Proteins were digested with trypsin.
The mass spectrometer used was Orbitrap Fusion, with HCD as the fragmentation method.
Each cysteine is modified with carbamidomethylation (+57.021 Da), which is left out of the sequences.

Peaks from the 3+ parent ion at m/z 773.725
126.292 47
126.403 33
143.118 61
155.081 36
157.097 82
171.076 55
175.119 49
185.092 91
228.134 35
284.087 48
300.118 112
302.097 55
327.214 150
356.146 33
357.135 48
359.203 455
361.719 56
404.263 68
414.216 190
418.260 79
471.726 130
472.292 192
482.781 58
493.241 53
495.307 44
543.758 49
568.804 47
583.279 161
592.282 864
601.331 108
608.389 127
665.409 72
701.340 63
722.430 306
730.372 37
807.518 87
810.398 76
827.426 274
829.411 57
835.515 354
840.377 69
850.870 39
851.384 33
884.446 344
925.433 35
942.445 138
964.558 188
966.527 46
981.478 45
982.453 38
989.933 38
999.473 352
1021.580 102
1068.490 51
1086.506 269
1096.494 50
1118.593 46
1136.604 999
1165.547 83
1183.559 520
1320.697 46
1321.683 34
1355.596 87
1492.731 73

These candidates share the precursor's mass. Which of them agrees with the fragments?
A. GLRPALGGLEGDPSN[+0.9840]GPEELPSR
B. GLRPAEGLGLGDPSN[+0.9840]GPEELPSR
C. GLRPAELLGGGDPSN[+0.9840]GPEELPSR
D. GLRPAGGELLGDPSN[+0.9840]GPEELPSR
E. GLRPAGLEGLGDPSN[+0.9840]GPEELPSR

Best fit: A

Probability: 99%
Ions assigned: 1136.604 b12; 592.282 y11++; 1183.559 y11; 359.203 y3; 835.515 b9; 999.473 y9; 884.446 y8; 722.430 b8; 827.426 y7; 1086.506 y10; 472.292 y4; 414.216 y7++; 964.558 b10; 583.279 y11-H2O++; 327.214 b3; 608.389 b6; 300.118 int DPS; 601.331 y5; 1021.580 b11; 185.092 int PS; 1355.596 y13; 807.518 a9; 1165.547 y11-H2O; 157.097 int PS-CO; 418.260 b9++; 810.398 y7-NH3; 1492.731 b16; 665.409 b7; 143.118 a2; 482.781 b10++; 361.719 b8++; 302.097 int EGD; 1068.490 y10-H2O; 543.758 y10++; 175.119 y1; 284.087 int EGD-H2O; 568.804 b12++; 1118.593 b12-H2O; 1320.697 b14; 495.307 b5; 982.453 y9-NH3; 730.372 y6; 155.081 int GP; 228.134 y4-NH3++; 356.146 int PEE